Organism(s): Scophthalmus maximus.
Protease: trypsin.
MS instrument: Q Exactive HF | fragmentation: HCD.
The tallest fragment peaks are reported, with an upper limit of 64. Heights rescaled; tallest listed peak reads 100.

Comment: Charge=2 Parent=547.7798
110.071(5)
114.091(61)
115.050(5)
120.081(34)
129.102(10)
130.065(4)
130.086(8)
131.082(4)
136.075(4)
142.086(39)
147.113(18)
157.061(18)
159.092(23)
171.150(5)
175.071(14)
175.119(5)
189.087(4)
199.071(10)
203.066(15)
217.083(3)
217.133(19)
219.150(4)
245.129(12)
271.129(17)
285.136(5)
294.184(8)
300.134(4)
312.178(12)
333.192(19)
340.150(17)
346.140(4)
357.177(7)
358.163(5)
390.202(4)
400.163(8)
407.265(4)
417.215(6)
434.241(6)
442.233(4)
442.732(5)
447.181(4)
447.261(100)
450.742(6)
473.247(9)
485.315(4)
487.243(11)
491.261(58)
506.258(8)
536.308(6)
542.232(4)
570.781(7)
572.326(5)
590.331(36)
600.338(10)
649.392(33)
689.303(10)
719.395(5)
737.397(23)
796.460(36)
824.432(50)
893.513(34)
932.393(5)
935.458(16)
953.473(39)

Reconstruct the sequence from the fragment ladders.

Precursor m/z = 547.7798, charge = 2+, neutral mass = 1093.545 Da.

y ladder (C-terminus first), start = water + proton (19.018):
y1 147.113: +128.095 = K
y2 333.192: +186.079 = W
y3 434.241: +101.049 = T
y4 491.261: +57.020 = G
y5 590.331: +99.070 = V
y6 737.397: +147.066 = F
y7 824.432: +87.035 = S
y8 953.473: +129.041 = E
From the end of the y ladder to the whole peptide (MH+): 141.08 = V with the terminal +42.01

b ions: N-terminus first, starting mass one proton (1.007):
b1 142.086: +141.079 = V with the terminal +42.01
b2 271.129: +129.043 = E
b3 358.163: +87.034 = S

This spectrum was matched to (+42.01)-VESFVGTWK, which has a computed mass of 1093.544 Da.

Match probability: 99%
Identified fragments: 147.11 y1, 333.19 y2, 434.24 y3, 491.26 y4, 590.33 y5, 737.40 y6, 824.43 y7, 953.47 y8, 142.09 b1, 271.13 b2, 358.16 b3, 129.10 y1-H2O, 130.09 y1-NH3, 417.22 y3-NH3, 473.25 y4-H2O, 935.46 y8-H2O, 340.15 b3-H2O, 114.09 a1, 189.09 int(ES-CO), 199.07 int(ES-H2O), 217.08 int(ES), 120.08 imm. F, 159.09 imm. W
Probable co-eluting peptide: SDPFLEIFK, charge 2, m/z 548.29; its peaks: 203.07 b2, 294.18 y2, 407.27 y3, 536.31 y4, 649.39 y5, 796.46 y6, 893.51 y7